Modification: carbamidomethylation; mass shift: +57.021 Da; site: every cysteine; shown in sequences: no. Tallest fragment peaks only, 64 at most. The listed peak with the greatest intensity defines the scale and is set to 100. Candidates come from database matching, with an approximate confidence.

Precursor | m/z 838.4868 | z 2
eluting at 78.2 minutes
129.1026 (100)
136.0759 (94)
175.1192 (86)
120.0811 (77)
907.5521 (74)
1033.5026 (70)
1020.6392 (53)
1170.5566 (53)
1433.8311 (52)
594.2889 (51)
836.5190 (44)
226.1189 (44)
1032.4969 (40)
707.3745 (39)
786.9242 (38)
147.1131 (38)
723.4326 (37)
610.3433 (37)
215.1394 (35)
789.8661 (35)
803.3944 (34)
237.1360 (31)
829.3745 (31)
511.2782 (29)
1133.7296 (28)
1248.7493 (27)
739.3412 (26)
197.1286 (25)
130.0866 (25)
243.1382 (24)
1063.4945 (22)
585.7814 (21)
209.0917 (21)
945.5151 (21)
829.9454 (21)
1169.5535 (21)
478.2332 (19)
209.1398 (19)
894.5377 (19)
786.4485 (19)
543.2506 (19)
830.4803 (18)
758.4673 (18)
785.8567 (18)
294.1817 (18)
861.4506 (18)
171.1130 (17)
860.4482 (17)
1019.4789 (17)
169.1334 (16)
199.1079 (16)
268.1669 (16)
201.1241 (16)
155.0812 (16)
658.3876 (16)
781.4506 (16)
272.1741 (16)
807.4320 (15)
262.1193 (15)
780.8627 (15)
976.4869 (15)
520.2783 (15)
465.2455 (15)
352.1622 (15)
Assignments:
m/z 175.12: y1
m/z 907.55: y8
m/z 1020.64: y9
m/z 1433.83: y13
m/z 836.52: y7
m/z 226.12: b2-NH3
m/z 723.43: y6
m/z 610.34: y5
m/z 511.28: y4
m/z 1133.73: y10
m/z 1248.75: y11
m/z 543.25: b5
m/z 781.45: y14++
m/z 272.17: a3
Top candidate: NKGQDLLALIVAQHR
Certainty: firm
Modified residues: none; Bond coverage: 11 of 14; From protein: Chromodomain-helicase-DNA-binding protein 1-like (CHD1L, Q86WJ1); Position in protein: 792-806; Organism: Homo sapiens; Measured neutral mass: 1674.959 Da

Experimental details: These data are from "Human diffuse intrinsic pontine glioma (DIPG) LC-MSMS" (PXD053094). The biological material was derived from Homo sapiens. Experimental condition: material: anti-Flag immunoprecipitate from whole-cell lysate; extract: Flag affinity pull-down, SDS-PAGE gel bands. The proteins had been digested by trypsin. Precursors were fragmented using HCD; instrument: Q Exactive HF.